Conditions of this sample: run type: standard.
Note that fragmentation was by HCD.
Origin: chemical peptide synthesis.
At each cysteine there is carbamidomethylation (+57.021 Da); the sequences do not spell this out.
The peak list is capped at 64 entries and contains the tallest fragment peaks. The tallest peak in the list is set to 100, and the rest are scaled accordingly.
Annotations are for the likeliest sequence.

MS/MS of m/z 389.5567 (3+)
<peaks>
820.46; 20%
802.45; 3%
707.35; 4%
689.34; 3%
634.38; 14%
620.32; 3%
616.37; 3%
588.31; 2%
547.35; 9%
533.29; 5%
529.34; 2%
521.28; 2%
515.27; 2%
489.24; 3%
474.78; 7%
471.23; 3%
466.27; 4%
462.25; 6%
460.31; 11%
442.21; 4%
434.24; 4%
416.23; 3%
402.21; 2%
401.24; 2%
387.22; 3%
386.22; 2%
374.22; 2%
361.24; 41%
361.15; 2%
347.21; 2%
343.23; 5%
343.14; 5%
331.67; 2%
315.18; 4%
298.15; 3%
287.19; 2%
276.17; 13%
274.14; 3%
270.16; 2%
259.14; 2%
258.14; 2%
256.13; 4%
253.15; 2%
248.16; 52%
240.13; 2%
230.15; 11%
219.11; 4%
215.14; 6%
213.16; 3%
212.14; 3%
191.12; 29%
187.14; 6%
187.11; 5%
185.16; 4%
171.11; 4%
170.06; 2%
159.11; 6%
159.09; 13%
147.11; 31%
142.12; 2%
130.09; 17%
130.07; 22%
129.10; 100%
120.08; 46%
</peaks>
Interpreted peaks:
mz,ion
120.08,immonium F
129.10,y1-H2O
130.09,y1-NH3
147.11,y1
159.09,immonium W
159.11,internal-SV-CO
185.16,internal-VL-CO
187.11,internal-SV
187.14,internal-LT-CO
191.12,a2
213.16,internal-VL
215.14,internal-LT
219.11,b2
230.15,y2-H2O
248.16,y2
258.14,b4-H2O++
276.17,internal-FK
287.19,internal-KW-CO
315.18,internal-KW
343.14,internal-WSS-H2O
343.23,y3-H2O
347.21,b3
361.15,internal-WSS
361.24,y3
387.22,internal-SSVL
401.24,internal-SVLT
402.21,internal-KWS
460.31,y4
462.25,internal-FKW
466.27,y8-NH3++
474.78,y8++
489.24,internal-KWSS
515.27,b4-H2O
529.34,y5-H2O
533.29,b4
547.35,y5
616.37,y6-H2O
620.32,b5
634.38,y6
689.34,b6-H2O
707.35,b6
802.45,y7-H2O
820.46,y7
Best match: AFKWSSVLTK - very strong
Formula: C56H87N13O14 | Mass error: -1.1 ppm | Intensity explained: 87% | Bond coverage: 8 of 9 | Order taken from the database: A1-F2